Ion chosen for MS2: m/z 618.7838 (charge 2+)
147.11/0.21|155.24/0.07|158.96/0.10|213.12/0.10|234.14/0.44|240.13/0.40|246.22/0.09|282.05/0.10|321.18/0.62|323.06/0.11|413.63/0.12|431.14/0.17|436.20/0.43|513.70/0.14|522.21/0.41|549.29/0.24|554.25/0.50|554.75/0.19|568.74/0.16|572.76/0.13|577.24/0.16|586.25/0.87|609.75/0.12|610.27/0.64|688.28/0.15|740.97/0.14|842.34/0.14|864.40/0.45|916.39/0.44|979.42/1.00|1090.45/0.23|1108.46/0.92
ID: KEDDAELDSSK - 99%
Elemental formula: C49H81N13O24
Theoretical neutral mass: 1235.5517 Da
Mass error: +1.1 ppm
Backbone bonds with an ion: 8 of 10
Peak annotations:
147.11/0.21 "y1+"|155.24/0.07 "none"|158.96/0.10 "none"|213.12/0.10 "none"|234.14/0.44 "y2+"|240.13/0.40 "b2-H2O+"|246.22/0.09 "none"|282.05/0.10 "none"|321.18/0.62 "y3+"|323.06/0.11 "none"|413.63/0.12 "none"|431.14/0.17 "internal-EDDA"|436.20/0.43 "y4+"|513.70/0.14 "none"|522.21/0.41 "none"|549.29/0.24 "y5+"|554.25/0.50 "none"|554.75/0.19 "none"|568.74/0.16 "none"|572.76/0.13 "none"|577.24/0.16 "none"|586.25/0.87 "none"|609.75/0.12 "none"|610.27/0.64 "parent-NH3++"|688.28/0.15 "b6+"|740.97/0.14 "none"|842.34/0.14 "none"|864.40/0.45 "y8+"|916.39/0.44 "b8+"|979.42/1.00 "y9+"|1090.45/0.23 "b10+"|1108.46/0.92 "y10+"

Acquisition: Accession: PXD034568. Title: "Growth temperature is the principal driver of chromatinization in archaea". Sample conditions: organism: Methanomassiliicoccus luminyensis; strain: DSM 25720; material: cells; extract: whole cell extract; time: 10 days growth. Proteins were subjected to digestion with trypsin. Acquisition details: instrument Q Exactive, fragmentation HCD.